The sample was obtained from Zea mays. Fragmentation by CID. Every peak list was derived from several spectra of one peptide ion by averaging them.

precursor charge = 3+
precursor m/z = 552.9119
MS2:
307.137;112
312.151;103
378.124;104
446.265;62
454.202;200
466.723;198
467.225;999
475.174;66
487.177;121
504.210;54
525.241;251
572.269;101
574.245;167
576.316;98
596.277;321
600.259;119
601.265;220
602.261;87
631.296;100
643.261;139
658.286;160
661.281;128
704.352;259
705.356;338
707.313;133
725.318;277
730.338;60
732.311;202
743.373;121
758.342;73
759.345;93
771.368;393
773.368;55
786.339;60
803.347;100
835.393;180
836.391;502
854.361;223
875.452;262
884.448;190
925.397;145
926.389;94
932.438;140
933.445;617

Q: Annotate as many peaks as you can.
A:
y2 +C(+57.02)K	307.137
y3 +F	454.202
y4 +A	525.241
y5 +A	596.277
y6 +E	725.318
y7 +E	854.361
y8 +A	925.397
b3 +FDD	378.124
b4 +P	475.174
b5 +V	574.245
b6 +S	661.281
b7 +A	732.311
b8 +A	803.347
y6-18	707.313
y12-18^2+	631.296
b6-18	643.261
int DPV	312.151
y8 isotope	926.389

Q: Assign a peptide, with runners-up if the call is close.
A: {"FDDPVSAAEEAAFC(+57.02)K": "near certain, 99%"}

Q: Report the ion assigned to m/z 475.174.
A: The signal at m/z 475.174 corresponds to b4, namely the first 4 residues (FDDP), charge 1+.

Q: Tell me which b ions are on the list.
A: b3, b4, b5, b6, b7 and b8.

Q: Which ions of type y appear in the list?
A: y2, y3, y4, y5, y6, y7 and y8.